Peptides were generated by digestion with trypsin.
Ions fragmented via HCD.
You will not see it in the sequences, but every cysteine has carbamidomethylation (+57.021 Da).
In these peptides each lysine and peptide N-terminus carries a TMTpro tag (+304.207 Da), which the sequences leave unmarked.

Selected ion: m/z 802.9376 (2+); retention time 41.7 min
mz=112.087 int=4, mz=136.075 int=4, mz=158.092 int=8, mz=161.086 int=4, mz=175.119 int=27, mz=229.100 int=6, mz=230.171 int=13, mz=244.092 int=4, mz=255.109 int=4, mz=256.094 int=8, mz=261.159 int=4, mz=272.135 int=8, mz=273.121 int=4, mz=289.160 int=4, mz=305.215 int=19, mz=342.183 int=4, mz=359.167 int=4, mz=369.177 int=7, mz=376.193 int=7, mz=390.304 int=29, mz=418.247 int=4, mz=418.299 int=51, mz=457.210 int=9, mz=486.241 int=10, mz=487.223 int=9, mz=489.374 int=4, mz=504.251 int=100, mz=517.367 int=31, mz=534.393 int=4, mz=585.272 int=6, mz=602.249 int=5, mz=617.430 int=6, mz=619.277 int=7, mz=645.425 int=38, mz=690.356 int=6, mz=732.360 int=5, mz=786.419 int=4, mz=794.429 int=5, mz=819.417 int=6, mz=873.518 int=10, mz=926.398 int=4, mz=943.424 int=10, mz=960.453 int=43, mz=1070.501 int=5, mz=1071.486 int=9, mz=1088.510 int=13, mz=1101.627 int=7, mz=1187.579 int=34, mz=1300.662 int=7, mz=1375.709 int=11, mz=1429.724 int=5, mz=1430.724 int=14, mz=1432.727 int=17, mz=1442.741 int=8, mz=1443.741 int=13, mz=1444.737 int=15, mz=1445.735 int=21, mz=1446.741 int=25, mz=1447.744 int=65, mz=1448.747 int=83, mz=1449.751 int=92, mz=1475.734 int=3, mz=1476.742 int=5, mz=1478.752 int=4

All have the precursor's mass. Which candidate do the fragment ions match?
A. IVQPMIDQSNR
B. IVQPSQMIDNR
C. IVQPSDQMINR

IVQPMIDQSNR (A). b and y ions matched in the spectrum: 14 for A, 8 for B and 8 for C.

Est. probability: 99%
Marked peaks:
mz,ion
175.119,y1
289.160,y2
376.193,y3
504.251,y4
619.277,y5
732.360,y6
960.453,y8
1088.510,y9
1187.579,y10
418.299,b1
517.367,b2
645.425,b3
873.518,b5
1101.627,b7
158.092,y1-NH3
272.135,y2-NH3
359.167,y3-NH3
486.241,y4-H2O
487.223,y4-NH3
602.249,y5-NH3
943.424,y8-NH3
1070.501,y9-H2O
1071.486,y9-NH3
390.304,a1
489.374,a2
617.430,a3
794.429,prec-NH3++
229.100,PM internal
244.092,DQ internal
342.183,PMI internal
457.210,PMID internal
585.272,PMIDQ internal
112.087,immonium R-NH3
305.215,tag ion